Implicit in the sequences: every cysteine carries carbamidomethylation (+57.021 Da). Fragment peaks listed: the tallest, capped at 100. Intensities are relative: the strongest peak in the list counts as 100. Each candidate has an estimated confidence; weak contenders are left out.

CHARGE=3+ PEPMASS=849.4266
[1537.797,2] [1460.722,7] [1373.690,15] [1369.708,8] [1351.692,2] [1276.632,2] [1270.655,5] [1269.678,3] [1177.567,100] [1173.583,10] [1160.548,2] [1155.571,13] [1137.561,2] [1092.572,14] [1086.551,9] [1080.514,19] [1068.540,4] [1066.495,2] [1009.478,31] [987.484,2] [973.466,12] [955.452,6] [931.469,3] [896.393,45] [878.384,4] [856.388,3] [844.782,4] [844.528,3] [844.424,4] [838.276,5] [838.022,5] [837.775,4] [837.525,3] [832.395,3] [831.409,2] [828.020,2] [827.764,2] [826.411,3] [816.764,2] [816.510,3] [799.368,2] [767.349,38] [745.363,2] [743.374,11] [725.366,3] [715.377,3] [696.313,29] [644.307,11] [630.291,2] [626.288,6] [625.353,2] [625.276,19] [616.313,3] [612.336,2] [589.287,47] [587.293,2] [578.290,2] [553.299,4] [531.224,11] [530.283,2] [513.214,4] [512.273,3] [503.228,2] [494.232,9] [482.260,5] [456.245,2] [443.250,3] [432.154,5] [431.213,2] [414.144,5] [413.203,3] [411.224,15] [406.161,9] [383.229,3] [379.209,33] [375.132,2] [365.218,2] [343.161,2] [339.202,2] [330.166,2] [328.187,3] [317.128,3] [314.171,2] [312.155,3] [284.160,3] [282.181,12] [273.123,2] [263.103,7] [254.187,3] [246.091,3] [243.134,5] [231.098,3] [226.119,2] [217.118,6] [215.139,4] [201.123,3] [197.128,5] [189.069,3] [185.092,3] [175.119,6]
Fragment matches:
* 1177.567 = y11
* 589.287 = y11^2+
* 896.393 = y8
* 767.349 = y7
* 379.209 = y3
* 1009.478 = y9
* 696.313 = y6
* 625.276 = y5
* 1080.514 = y10
* 1373.690 = y13
* 411.224 = int PAIE
* 1155.571 = b12-H2O
* 973.466 = b10
* 282.181 = int PAI
* 743.374 = b8
* 644.307 = b7
* 531.224 = b6
* 1173.583 = b12
* 494.232 = y4
* 1086.551 = b11
* 1369.708 = b14
* 1460.722 = y14
* 175.119 = y1
* 955.452 = b10-H2O
* 197.128 = int PV
* 432.154 = b5
* 414.144 = b5-H2O
* 482.260 = int PAIEA
* 243.134 = int EI
* 878.384 = y8-H2O
* 844.424 = b9
* 513.214 = b6-H2O
* 1068.540 = b11-H2O
* 215.139 = int EI-CO
* 553.299 = int PAIEAA
* 201.123 = int VT
* 185.092 = int SP
* 231.098 = int TE
* 284.160 = int SPV
* 328.187 = int DVI
* 317.128 = b4
* 725.366 = b8-H2O
* 715.377 = a8
* 246.091 = b3
* 312.155 = int VTE-H2O
* 616.313 = a7
* 189.069 = b2
* 443.250 = int IVTE
* 826.411 = b9-H2O
* 1276.632 = y12
* 1351.692 = b14-H2O
* 365.218 = int PVPA
* 330.166 = int VTE
* 314.171 = int AIE
* 503.228 = a6
* 1537.797 = b16
* 375.132 = int MGAD
* 431.213 = int TEIS
* 1160.548 = y11-NH3
* 343.161 = int GADV
Plausible peptides: {"GMGADVIVTEISPVPAIEAAMDGFR": "near certain, 99%"}
Modifications: none; Elemental formula: C111H180N28O36S2; Error: +0.9 ppm; Intensity explained: 82%; Bonds covered: 22 of 24; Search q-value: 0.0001; Protein: Adenosylhomocysteinase (ahcY, P74008); Observed mass: 2545.258 Da

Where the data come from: Sample source (organism): Synechocystis sp. PCC 6803 substr. GT-I. Conditions of this sample: strain: PCC 6803 substrain GT-I; material: cells; medium: BG-11; setting: turbidostat photobioreactor, artificial day-night light regime, 7% CO2. Protein digestion was performed with trypsin. Instrument: Q Exactive HF; fragmentation: HCD.